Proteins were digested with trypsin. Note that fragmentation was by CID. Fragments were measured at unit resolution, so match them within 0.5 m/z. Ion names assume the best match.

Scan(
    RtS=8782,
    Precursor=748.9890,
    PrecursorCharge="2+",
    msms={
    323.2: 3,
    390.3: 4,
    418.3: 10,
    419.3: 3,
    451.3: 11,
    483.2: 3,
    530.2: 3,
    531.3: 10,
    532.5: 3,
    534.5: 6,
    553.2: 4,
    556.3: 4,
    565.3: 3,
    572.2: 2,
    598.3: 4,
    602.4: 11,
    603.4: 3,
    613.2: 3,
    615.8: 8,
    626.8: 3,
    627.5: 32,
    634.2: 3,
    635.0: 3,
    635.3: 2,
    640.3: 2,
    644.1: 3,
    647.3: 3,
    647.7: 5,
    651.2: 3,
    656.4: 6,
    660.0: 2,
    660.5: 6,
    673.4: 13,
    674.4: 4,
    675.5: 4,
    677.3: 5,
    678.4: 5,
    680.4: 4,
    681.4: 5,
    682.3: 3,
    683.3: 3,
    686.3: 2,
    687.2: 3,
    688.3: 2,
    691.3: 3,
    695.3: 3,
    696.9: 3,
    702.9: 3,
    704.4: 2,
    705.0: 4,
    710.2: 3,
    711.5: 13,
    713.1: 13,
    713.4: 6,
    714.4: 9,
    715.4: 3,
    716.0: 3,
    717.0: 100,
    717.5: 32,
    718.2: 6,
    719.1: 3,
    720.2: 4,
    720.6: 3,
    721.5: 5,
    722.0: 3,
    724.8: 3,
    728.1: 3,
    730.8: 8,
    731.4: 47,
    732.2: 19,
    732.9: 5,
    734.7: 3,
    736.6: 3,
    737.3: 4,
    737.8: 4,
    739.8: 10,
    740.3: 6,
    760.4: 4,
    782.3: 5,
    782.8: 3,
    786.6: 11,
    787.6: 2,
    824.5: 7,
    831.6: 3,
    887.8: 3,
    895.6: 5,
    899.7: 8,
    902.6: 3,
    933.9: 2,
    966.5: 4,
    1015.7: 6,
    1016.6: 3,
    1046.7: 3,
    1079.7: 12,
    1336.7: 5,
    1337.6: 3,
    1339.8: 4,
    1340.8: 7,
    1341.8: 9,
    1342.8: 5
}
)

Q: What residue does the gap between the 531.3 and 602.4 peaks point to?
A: With a residue mass of 71.0, alanine (A) matches the gap of 71.1.

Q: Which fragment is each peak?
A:
390.3  a1
418.3  b1
419.3  b1 M+1
451.3  y1
531.3  b2
532.5  b2 M+1
598.3  y2
602.4  b3
603.4  b3 M+1
673.4  b4
674.4  b4 M+1
711.5  y3
739.8  prec-H2O^2
786.6  b5
787.6  b5 M+1
824.5  y4
895.6  y5
899.7  b6
1046.7  b7
1079.7  y7

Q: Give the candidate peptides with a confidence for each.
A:
1) (tmtpro)-ILAAIIM(ox)K(tmtpro) (confidence 0.99)

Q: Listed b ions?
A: b1, b2, b3, b4, b5, b6 and b7.

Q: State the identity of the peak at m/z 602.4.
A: Ion b3 is the peak at m/z 602.4: the first 3 residues (ILA), charge 1+.

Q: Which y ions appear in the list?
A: y1, y2, y3, y4, y5 and y7.

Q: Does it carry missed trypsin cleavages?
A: No, none.